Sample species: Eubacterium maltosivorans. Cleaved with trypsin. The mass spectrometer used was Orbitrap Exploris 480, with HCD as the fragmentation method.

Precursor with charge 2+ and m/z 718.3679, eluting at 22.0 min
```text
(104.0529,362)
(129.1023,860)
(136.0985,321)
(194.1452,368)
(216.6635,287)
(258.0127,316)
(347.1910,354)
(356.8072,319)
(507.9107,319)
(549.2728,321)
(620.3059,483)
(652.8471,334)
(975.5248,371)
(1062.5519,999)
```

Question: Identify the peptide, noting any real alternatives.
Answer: MNKSELIAAMAEK
Confidence in the match: very strong

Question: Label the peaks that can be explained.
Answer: y3 +AEK = 347.19; y5 +AM = 549.27; y6 +A = 620.31; y9 +ELI = 975.52; y10 +S = 1062.55; y12^2 +NK = 652.85; y1-H2O = 129.10; Imm-M = 104.05

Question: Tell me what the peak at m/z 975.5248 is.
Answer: You are looking at y9 at m/z 975.5248, which corresponds to the last 9 residues (ELIAAMAEK), charge 1+.

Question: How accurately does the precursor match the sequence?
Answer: Compared with the calculated m/z (718.3678), the error amounts to +0.1 ppm.